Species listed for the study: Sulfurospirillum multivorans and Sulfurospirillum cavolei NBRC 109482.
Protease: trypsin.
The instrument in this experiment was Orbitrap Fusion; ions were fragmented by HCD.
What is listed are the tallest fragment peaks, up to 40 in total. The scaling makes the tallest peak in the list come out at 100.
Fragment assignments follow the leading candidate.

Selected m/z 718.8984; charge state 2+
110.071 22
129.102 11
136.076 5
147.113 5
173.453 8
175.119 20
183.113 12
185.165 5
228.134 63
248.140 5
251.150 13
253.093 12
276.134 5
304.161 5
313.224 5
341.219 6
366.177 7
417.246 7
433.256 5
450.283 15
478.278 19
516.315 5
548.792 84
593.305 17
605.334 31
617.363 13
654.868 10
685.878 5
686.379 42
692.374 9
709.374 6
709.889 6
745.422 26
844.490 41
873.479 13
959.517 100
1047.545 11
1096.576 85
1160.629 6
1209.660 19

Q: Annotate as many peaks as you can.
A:
175.12	y1+ +R
304.16	y2+ +E
417.25	y3+ +I
516.32	y4+ +V
617.36	y5+ +T
745.42	y6+ +Q
844.49	y7+ +V
959.52	y8+ +D
1096.58	y9+ +H
548.79	y9++
1209.66	y10+ +L
605.33	y10++
654.87	y11++ +V
228.13	b3+ +GAV
341.22	b4+ +L
478.28	b5+ +H
593.31	b6+ +D
692.37	b7+ +V
313.22	a4+
450.28	a5+
709.89	precursor-H2O++
251.15	internal LH
253.09	internal HD
366.18	internal LHD
110.07	immonium H

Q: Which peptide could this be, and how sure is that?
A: GAVLHDVQTVIER, probability 99%

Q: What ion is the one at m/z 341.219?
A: You are looking at b4+ at m/z 341.219, which corresponds to the first 4 residues (GAVL), charge 1+.

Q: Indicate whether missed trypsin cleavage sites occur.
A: No.

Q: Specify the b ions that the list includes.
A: b3, b4, b5, b6 and b7.